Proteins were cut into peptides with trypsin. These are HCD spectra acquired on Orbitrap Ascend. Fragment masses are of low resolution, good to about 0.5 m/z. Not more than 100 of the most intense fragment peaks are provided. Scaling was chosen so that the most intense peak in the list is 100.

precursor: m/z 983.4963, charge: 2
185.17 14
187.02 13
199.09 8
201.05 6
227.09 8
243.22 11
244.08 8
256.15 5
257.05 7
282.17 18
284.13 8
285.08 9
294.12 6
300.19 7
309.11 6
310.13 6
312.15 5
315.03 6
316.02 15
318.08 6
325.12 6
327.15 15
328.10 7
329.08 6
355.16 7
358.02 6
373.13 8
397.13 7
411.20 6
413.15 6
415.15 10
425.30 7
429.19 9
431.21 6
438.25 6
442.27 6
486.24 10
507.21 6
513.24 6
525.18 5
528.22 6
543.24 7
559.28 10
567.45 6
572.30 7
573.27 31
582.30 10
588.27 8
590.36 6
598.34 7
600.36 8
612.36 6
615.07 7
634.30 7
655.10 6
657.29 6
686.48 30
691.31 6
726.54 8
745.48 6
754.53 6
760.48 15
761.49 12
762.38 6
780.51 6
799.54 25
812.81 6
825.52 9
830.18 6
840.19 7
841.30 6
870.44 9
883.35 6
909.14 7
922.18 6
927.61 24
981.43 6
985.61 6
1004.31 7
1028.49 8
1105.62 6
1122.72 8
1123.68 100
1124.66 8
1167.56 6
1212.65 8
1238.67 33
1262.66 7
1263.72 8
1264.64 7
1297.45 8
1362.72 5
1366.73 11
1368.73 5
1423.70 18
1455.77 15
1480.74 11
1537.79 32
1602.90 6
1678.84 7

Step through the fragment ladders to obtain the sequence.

Neutral mass 1964.978 Da (precursor m/z 983.4963, 2+).

From a start of water plus a proton (19.018), the y ions read from the C-terminal end:
y(n) 185.17: +166.15 = a gap that this step does not resolve
y(n) 282.17: +97.00 = P
y(n) 573.27: +291.10 = a gap that could be C(+57.02) + M, or K/Q + Y
y(n) 686.48: +113.21 = L/I
y(n) 799.54: +113.06 = L/I
y(n) 927.61: +128.07 = K/Q
y(n) 1123.68: +196.07 = a gap that could be P + V
y(n) 1238.67: +114.99 = D
y(n) 1366.73: +128.06 = K/Q
y(n) 1423.70: +56.97 = G
y(n) 1537.79: +114.09 = maybe N, or G + G
Taking the last y ion from MH+ leaves 428.20 = a gap that this step does not resolve

b ladder (N-terminus first), start = proton (1.007):
b(n) 187.02: +186.01 = a gap that could be W, or A + D, or E + G, or S + V
b(n) 316.02: +129.00 = E
b(n) 543.24: +227.22 = a gap that could be A + R, or K/Q + V, or L/I + N
b(n) 600.36: +57.12 = G
b(n) 1167.56: +567.20 = a gap that this step does not resolve

Across the two ladders, b 316.02 to the complement of y 1537.79: 113.18 = L/I

These steps get as far as <186.01>EL<114.09>G(K/Q)D<196.07>(K/Q)LL<291.10>P<166.15>, leaving the gaps open. Any L could be I.

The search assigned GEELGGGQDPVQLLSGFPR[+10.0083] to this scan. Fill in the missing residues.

186.01 Da is GE, whose residues add up to 186.064.
114.09 Da is GG, whose residues add up to 114.043.
196.07 Da is PV, whose residues add up to 196.121.
291.10 Da is SGF, whose residues add up to 291.122.
166.15 Da is R[+10.0083], whose residues add up to 166.109.
Its calculated mass is 1964.983 Da, and the precursor gives 1964.978.

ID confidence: secure
Assigned peaks: {"185.17": "y1", "282.17": "y2", "573.27": "y5", "686.48": "y6", "799.54": "y7", "927.61": "y8", "1123.68": "y10", "1238.67": "y11", "1366.73": "y12", "1423.70": "y13", "1537.79": "y15", "187.02": "b2", "316.02": "b3", "543.24": "b6", "600.36": "b7", "1167.56": "b12", "1105.62": "y10-18", "760.48": "y15-18^2+", "525.18": "b6-18", "582.30": "b7-18", "1262.66": "b13-18", "572.30": "a7", "429.19": "b4 or y3", "486.24": "b5 or y4", "1480.74": "y14 or b15", "1124.66": "y10 M+1"}